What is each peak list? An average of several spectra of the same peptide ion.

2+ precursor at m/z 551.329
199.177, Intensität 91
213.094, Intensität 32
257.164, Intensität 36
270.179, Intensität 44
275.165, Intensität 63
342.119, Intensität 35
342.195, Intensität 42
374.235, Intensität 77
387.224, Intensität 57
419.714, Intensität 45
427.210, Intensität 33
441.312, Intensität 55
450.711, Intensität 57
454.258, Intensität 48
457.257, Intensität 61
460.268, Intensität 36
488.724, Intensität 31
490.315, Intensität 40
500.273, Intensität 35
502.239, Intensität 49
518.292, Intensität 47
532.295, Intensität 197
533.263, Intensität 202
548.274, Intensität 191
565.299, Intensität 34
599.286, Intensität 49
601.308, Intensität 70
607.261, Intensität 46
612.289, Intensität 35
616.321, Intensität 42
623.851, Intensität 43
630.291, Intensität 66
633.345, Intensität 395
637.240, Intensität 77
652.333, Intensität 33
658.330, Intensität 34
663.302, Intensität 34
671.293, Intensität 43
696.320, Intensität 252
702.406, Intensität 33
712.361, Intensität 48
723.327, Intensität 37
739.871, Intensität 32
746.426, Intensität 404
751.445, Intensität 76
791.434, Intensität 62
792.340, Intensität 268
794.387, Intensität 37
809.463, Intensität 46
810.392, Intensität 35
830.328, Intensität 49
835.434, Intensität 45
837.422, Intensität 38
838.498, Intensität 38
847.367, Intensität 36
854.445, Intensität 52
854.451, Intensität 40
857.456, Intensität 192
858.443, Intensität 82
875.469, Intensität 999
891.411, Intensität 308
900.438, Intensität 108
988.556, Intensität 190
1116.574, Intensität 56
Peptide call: LLELTGTVQK
Probability correct: 99%
Other contenders: -
Calculated mass: 1100.6441 Da | Intensity explained: 46% | Bond coverage: 7 of 9 | Order not fixed by the main ion series: G6-T7, Q9-K10
Peaks accounted for: {"y_2": 275.165, "y_3": 374.235, "y_5": 532.295, "y_6": 633.345, "y_7": 746.426, "y_8": 875.469, "y_9": 988.556, "y_6-NH3": 616.321, "y_8-H2O": 857.456, "y_8-NH3": 858.443, "b_8-H2O": 809.463, "a_2": 199.177, "int. LELT": 457.257}

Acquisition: The sample was prepared from Zea mays. Fragmentation: CID.